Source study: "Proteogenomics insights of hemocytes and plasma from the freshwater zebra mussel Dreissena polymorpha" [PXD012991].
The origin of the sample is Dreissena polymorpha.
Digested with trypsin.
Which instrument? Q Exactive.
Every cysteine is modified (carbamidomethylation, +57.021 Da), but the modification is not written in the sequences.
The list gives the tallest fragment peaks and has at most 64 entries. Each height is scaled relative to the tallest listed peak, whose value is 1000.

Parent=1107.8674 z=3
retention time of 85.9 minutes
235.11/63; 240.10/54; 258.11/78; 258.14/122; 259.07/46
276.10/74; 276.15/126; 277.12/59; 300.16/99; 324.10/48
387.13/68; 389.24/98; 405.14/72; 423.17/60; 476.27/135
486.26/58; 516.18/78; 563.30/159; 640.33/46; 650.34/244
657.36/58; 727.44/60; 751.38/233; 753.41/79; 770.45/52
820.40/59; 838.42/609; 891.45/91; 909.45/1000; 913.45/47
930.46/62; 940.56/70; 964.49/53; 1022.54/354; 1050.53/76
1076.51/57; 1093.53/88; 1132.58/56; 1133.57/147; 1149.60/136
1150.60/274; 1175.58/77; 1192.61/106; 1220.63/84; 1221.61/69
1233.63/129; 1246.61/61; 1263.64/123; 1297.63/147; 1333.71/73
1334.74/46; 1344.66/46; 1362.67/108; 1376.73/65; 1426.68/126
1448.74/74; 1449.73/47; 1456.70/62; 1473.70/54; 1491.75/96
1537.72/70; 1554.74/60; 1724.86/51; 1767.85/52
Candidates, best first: {"DIKEK(+43.01)LCYVALDFEQEM(+15.99)QIASTSSSLEK": "medium", "DIK(+43.01)EKLCYVALDFEQEM(+15.99)QIASTSSSLEK": "very low"}
Species: Dreissena polymorpha
Peak labels for the leading candidate:
235.11/63 <unknown>; 240.10/54 <internal EQ-H2O>; 258.11/78 <internal EQ>; 258.14/122 <y2-H2O>; 259.07/46 <unknown>
276.10/74 <internal M(+15.99)Q>; 276.15/126 <y2>; 277.12/59 <internal FE>; 300.16/99 <internal ALD>; 324.10/48 <internal CY>
387.13/68 <unknown>; 389.24/98 <y3>; 405.14/72 <unknown>; 423.17/60 <internal CYV>; 476.27/135 <y4>
486.26/58 <b4>; 516.18/78 <unknown>; 563.30/159 <y5>; 640.33/46 <b5-NH3>; 650.34/244 <y6>
657.36/58 <b5>; 727.44/60 <unknown>; 751.38/233 <y7>; 753.41/79 <b6-NH3>; 770.45/52 <b6>
820.40/59 <y8-H2O>; 838.42/609 <y8>; 891.45/91 <y9-H2O>; 909.45/1000 <y9>; 913.45/47 <b7-NH3>
930.46/62 <b7>; 940.56/70 <unknown>; 964.49/53 <unknown>; 1022.54/354 <y10>; 1050.53/76 <unknown>
1076.51/57 <b8-NH3>; 1093.53/88 <b8>; 1132.58/56 <y11-H2O>; 1133.57/147 <y11-NH3>; 1149.60/136 <unknown>
1150.60/274 <y11>; 1175.58/77 <b9-NH3>; 1192.61/106 <b9>; 1220.63/84 <unknown>; 1221.61/69 <unknown>
1233.63/129 <y12-CH4SO>; 1246.61/61 <b10-NH3>; 1263.64/123 <b10>; 1297.63/147 <y12>; 1333.71/73 <unknown>
1334.74/46 <unknown>; 1344.66/46 <unknown>; 1362.67/108 <y13-CH4SO>; 1376.73/65 <b11>; 1426.68/126 <y13>
1448.74/74 <unknown>; 1449.73/47 <unknown>; 1456.70/62 <unknown>; 1473.70/54 <unknown>; 1491.75/96 <b12>
1537.72/70 <y14-NH3>; 1554.74/60 <y14>; 1724.86/51 <unknown>; 1767.85/52 <b14>